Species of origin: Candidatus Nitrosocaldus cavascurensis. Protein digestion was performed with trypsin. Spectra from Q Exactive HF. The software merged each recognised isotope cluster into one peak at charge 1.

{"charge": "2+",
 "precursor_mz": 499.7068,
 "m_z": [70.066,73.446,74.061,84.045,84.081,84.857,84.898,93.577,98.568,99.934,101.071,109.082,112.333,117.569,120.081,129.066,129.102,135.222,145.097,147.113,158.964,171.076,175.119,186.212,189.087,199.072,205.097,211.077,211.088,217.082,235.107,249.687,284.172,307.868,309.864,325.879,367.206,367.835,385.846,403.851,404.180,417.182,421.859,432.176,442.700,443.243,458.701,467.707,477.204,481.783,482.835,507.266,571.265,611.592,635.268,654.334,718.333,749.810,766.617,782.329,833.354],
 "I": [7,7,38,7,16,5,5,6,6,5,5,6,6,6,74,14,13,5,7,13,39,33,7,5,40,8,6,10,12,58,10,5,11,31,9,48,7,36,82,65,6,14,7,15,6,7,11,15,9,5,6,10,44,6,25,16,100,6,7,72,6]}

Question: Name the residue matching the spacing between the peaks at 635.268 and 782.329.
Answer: The step is 147.061; phenylalanine (F) has residue mass 147.068 and matches it.

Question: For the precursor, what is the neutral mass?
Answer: With 1.00728 as the proton mass, (m/z − 1.00728) × 2 = 997.399 Da.

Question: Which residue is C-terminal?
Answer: Lysine, i.e. K.

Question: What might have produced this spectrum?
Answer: TDFGM[Oxidation]M[Oxidation]HK
How sure: near certain

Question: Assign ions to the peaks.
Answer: 74.061 = a1, 84.081 = K-NH3 immonium, 120.081 = F immonium, 129.102 = y1-H2O, 147.113 = y1, 189.087 = a2, 199.072 = b2-H2O, 217.082 = b2, 284.172 = y2, 367.206 = y3-CH4SO, 467.707 = precursor-CH4SO^2, 571.265 = y5-CH4SO, 635.268 = y5, 718.333 = y6-CH4SO, 782.329 = y6

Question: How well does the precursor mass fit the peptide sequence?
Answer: Using the theoretical m/z of 499.7071, one obtains an error of -0.7 ppm.

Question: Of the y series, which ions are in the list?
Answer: y1, y2, y5 and y6.